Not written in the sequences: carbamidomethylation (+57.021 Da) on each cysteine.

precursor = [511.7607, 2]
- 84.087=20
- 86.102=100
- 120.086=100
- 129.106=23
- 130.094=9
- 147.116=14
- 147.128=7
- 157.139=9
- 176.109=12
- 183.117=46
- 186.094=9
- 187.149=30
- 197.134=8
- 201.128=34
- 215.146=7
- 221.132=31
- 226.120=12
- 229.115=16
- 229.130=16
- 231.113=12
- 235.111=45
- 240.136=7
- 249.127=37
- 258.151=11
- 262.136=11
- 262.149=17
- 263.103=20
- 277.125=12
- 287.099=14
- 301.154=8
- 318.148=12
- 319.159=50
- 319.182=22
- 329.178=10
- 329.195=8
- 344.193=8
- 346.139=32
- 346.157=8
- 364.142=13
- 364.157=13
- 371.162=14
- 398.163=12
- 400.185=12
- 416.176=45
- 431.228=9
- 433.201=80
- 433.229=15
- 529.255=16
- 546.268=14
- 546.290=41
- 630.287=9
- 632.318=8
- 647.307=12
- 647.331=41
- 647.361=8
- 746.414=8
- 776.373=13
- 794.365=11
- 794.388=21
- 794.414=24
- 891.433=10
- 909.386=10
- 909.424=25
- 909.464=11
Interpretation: LDFTINGDK (99%)
Calculated mass: 1021.5080 Da
Error: -1.2 ppm
Matched intensity: 39%
Cleavages seen: 8 of 8
Peaks accounted for: 147.12 -> y1, 201.13 -> a2, 229.12 -> b2, 262.14 -> y2, 287.10 -> NGD internal, 301.15 -> y3-H2O, 319.16 -> y3, 329.18 -> TIN internal, 346.14 -> DFT-H2O internal, 364.14 -> DFT internal, 400.19 -> INGD internal, 416.18 -> y4-NH3, 433.20 -> y4, 529.26 -> y5-NH3, 546.29 -> y5, 630.29 -> y6-NH3, 647.33 -> y6, 776.37 -> y7-H2O, 794.41 -> y7, 891.43 -> y8-H2O, 909.42 -> y8

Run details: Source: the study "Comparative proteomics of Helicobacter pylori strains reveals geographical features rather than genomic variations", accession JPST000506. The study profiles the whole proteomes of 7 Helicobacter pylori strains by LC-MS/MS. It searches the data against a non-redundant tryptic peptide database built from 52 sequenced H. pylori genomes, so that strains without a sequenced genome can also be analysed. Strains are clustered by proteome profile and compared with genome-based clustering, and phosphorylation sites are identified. Experimental condition: organism: Helicobacter pylori. Protease: trypsin.